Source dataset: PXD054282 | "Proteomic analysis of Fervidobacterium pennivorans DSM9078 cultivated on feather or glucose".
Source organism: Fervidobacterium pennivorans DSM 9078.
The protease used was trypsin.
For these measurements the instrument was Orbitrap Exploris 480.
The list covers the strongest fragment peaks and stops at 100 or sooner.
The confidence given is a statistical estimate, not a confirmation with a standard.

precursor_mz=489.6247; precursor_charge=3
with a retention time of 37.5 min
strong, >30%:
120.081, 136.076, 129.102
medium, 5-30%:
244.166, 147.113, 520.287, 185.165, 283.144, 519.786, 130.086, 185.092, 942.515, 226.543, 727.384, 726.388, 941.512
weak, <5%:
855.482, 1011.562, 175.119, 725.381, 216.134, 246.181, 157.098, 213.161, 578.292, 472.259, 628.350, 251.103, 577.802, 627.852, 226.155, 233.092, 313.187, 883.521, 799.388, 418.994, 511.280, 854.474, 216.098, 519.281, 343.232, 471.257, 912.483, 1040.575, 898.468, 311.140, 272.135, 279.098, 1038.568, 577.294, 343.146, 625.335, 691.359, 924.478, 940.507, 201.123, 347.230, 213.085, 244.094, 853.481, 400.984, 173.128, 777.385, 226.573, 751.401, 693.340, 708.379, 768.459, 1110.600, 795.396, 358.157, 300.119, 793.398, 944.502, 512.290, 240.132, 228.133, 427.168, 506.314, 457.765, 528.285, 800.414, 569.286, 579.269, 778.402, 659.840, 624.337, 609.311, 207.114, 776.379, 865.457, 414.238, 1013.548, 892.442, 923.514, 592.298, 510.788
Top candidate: LVNEKGQELIVPK (secure)
Calculated mass: 1465.8504 Da
Share of listed intensity explained: 26%
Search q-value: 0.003
Ions assigned: {"y1 +K": 147.113, "y2 +P": 244.166, "y3 +V": 343.232, "y8": 883.521, "y9^2 +K": 506.314, "y11^2 +NE": 627.852, "b2 +LV": 213.161, "b8": 898.468, "b9 +L": 1011.562, "y1-18": 129.102, "y1-17": 130.086, "y2-18": 226.155, "b6-17": 624.337, "b7-18": 751.401, "a2": 185.165, "y11^2+i": 628.350}
Probably co-isolated: FYDPSKTNYTVK/3 at m/z 488.24, with y2 246.181, b2 311.140, y3 347.230, y6 725.381, y7 853.481, y8 940.507